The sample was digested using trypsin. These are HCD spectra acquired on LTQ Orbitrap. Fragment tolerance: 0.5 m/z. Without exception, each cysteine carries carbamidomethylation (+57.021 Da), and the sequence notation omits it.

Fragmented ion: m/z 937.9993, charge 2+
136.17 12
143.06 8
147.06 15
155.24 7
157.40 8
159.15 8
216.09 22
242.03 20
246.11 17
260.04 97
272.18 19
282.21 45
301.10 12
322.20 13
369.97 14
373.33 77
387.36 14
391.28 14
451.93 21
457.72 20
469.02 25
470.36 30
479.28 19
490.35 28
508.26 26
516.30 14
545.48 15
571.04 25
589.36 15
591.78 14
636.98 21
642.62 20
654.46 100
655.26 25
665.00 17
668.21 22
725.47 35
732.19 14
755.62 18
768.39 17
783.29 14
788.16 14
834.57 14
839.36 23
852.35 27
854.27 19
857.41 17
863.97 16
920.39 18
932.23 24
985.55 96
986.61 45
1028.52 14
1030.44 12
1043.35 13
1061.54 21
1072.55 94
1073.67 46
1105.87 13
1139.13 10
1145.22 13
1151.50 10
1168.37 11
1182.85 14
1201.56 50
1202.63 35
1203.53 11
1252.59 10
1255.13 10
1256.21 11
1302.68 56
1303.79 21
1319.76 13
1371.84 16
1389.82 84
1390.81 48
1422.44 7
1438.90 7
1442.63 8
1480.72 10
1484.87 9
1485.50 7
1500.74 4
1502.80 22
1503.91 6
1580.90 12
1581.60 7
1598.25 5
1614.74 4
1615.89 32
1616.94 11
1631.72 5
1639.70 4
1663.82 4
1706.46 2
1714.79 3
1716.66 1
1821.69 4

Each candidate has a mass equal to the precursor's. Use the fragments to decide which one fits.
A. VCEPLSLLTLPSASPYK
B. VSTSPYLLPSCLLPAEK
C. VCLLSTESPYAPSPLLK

Answer: C
Match counts for b and y ions: 4 for A, 3 for B and 13 for C.

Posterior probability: 99%
Annotation:
  654.46 y6
  260.04 b2
  985.55 y9
  1072.55 y10
  1389.82 y13
  373.33 y3
  1302.68 y12
  1201.56 y11
  1390.81 y13 13C
  1073.67 y10 13C
  986.61 y9 13C
  725.47 y7
  1202.63 y11 13C
  1615.89 y15
  470.36 y4
  655.26 y6 13C
  1502.80 y14
  1303.79 y12 13C
  242.03 b2-H2O
  147.06 y1
  136.17 immonium Y
  1616.94 y15 13C
  1503.91 y14 13C